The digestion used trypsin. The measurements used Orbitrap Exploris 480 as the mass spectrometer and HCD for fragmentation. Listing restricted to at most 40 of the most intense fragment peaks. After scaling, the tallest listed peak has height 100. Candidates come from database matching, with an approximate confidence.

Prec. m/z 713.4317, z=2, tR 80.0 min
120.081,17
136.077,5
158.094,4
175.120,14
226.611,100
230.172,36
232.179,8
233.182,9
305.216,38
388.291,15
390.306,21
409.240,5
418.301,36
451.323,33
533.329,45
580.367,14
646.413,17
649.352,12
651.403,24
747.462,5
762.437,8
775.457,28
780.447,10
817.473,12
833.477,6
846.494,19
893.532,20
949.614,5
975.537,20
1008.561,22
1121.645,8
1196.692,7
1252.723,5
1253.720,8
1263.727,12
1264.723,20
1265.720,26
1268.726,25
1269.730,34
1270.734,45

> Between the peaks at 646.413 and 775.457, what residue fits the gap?
The observed gap, 129.044, agrees with the residue mass of glutamate (E), 129.043.

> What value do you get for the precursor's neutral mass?
1424.849 Da. Working: subtract the proton mass 1.00728 from the m/z, then multiply by 2.

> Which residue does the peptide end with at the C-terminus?
K, that is, lysine.

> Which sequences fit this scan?
(tmtpro)-IDLEAEK(tmtpro), 99%

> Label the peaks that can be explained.
451.323 -> y1 +K(tmtpro); 580.367 -> y2 +E; 651.403 -> y3 +A; 780.447 -> y4 +E; 893.532 -> y5 +L; 1008.561 -> y6 +D; 418.301 -> b1 +(tmtpro)-I; 533.329 -> b2 +D; 646.413 -> b3 +L; 775.457 -> b4 +E; 846.494 -> b5 +A; 975.537 -> b6 +E; 762.437 -> y4-H2O; 390.306 -> a1; 747.462 -> a4; 305.216 -> whole tag

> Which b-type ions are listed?
b1, b2, b3, b4, b5 and b6.

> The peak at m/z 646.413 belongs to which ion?
m/z 646.413 is labelled b3, which refers to the first 3 residues (IDL), charge 1+.

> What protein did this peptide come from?
NHL repeat-containing protein 2 (Nhlrc2, Q8BZW8), residues 304 to 310.